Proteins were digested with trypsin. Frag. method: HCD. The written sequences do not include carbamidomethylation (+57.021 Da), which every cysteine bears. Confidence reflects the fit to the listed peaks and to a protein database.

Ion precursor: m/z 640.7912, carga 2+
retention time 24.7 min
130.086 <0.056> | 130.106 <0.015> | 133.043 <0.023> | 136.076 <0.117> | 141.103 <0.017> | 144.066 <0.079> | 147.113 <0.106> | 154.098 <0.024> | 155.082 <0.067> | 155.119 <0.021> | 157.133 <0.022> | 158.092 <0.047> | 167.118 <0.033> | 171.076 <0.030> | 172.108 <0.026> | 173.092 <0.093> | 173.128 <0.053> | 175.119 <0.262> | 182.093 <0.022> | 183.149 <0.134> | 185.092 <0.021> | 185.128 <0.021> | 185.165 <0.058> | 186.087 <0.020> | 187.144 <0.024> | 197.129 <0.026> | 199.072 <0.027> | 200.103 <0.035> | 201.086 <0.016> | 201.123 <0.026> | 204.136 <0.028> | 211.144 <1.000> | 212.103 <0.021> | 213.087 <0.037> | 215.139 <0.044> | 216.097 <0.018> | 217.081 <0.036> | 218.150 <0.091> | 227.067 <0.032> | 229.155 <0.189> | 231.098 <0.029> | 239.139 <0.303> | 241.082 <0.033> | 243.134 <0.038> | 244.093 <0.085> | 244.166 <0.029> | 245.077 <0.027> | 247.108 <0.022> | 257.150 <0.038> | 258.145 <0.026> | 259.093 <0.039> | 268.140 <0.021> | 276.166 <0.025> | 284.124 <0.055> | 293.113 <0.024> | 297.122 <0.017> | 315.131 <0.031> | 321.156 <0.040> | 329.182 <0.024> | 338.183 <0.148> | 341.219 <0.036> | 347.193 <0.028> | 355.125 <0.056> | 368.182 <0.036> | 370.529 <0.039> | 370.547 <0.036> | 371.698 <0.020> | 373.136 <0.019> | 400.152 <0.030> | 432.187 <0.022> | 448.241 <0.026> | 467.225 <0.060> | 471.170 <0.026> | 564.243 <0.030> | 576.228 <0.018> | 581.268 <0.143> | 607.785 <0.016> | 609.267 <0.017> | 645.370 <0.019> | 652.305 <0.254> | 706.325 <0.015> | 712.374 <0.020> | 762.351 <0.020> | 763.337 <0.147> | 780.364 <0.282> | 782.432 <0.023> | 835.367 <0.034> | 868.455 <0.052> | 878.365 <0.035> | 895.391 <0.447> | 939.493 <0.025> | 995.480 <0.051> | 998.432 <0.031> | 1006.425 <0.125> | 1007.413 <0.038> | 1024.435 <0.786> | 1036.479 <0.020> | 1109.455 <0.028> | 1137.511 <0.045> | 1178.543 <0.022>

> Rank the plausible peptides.
(ac)-TLEDQANEYR [0.99]

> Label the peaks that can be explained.
imm Y 136.076
b1+ 144.066
y1-NH3+ 158.092
internal QA-CO 172.108
y1+ 175.119
internal AN 186.087
internal QA 200.103
internal LE-CO 215.139
internal DQ-CO 216.097
internal ED-CO 217.081
internal ED-H2O 227.067
a2+ 229.155
b2-H2O+ 239.139
internal LE 243.134
internal DQ 244.093
internal ED 245.077
b2+ 257.150
internal EY 293.113
internal DQA 315.131
y2-NH3+ 321.156
y2+ 338.183
internal EDQ-H2O 355.125
b3-H2O+ 368.182
internal EDQ 373.136
y3+ 467.225
y4-NH3+ 564.243
y4+ 581.268
y5+ 652.305
y6-H2O+ 762.351
y6-NH3+ 763.337
y6+ 780.364
y7-NH3+ 878.365
y7+ 895.391
y8-H2O+ 1006.425
y8-NH3+ 1007.413
y8+ 1024.435
y9+ 1137.511

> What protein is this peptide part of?
Myosin-6 (MYH6, P13533), residues 1253 to 1262.